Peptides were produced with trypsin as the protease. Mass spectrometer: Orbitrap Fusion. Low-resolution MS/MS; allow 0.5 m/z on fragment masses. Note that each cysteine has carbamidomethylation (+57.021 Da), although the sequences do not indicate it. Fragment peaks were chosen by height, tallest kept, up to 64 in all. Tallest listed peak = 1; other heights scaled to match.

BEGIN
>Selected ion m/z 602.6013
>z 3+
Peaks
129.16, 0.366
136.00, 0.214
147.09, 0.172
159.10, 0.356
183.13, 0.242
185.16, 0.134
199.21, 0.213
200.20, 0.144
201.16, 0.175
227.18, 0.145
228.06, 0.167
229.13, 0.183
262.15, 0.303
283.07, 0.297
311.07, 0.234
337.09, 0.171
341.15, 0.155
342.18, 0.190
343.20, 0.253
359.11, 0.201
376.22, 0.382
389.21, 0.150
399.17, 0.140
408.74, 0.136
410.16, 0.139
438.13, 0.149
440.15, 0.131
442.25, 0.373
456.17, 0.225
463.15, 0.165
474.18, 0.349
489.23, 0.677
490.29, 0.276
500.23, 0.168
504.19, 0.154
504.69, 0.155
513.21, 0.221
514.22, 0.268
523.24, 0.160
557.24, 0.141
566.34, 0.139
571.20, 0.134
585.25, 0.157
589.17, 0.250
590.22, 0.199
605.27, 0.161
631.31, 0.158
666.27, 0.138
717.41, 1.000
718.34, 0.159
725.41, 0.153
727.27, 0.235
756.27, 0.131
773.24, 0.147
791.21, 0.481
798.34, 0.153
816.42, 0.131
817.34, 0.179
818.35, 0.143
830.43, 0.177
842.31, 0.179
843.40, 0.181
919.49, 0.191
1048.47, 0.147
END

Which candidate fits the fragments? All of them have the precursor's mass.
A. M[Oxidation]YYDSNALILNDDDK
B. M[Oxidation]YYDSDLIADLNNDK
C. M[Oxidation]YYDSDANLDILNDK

C, namely M[Oxidation]YYDSDANLDILNDK.

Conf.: near certain
Peaks accounted for:
  129.16 y_1-H2O
  136.00 immonium Y
  147.09 y_1
  262.15 y_2
  283.07 a_2
  311.07 b_2
  359.11 y_3-NH3 or y_6(2+)
  376.22 y_3
  456.17 b_3-H2O
  474.18 b_3
  489.23 y_4
  490.29 y_4 iso1
  571.20 b_4-H2O
  589.17 b_4
  717.41 y_6
  718.34 y_6 iso1
  773.24 b_6-H2O or b_13(2+)
  791.21 b_6
  830.43 y_7 or b_14(2+)